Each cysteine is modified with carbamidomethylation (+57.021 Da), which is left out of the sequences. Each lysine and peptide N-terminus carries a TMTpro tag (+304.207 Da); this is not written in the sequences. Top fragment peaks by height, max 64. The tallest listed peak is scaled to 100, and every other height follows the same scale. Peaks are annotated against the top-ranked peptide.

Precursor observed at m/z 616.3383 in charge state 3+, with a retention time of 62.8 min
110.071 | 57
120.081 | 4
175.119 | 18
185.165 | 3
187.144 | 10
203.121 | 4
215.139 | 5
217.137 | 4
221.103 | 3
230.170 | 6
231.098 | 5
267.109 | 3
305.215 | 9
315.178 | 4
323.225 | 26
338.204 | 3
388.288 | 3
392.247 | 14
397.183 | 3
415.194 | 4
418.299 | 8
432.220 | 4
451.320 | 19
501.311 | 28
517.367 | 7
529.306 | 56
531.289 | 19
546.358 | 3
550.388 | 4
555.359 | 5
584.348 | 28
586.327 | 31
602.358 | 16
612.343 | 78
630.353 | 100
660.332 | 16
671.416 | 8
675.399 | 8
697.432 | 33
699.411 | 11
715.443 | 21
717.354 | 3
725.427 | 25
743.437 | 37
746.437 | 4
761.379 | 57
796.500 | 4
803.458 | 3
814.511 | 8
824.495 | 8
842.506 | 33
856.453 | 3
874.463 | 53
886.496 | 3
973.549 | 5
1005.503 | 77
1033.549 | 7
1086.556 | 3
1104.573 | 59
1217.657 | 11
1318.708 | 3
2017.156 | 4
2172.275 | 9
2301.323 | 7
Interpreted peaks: 175.119 y1 | 432.220 y3 | 531.289 y4 | 660.332 y5 | 761.379 y6 | 874.463 y7 | 1005.503 y8 | 1104.573 y9 | 1217.657 y10 | 1318.708 y11 | 392.247 b1 | 529.306 b2 | 630.353 b3 | 743.437 b4 | 842.506 b5 | 973.549 b6 | 415.194 y3-NH3 | 856.453 y7-H2O | 1086.556 y9-H2O | 612.343 b3-H2O | 725.427 b4-H2O | 824.495 b5-H2O | 501.311 a2 | 602.358 a3 | 715.443 a4 | 814.511 a5 | 187.144 internal TI-CO | 215.139 internal TI | 231.098 internal TE | 110.071 immonium H | 305.215 intact tag
Candidates:
1) SHTIVMLTEVQER (prob. 99%)
Theoretical neutral mass: 1845.9943 Da
Precursor error: -0.7 ppm
Intensity explained: 75%
Measured neutral mass: 1845.993 Da

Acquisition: Sample organism: Rattus norvegicus. Recorded for this sample: material: hippocampus; time: young adult (8 weeks old at start); tmt mix: ethanol gavage and water gavage rats; fraction: 1. Proteins were proteolysed with trypsin. Data were collected on Q Exactive HF.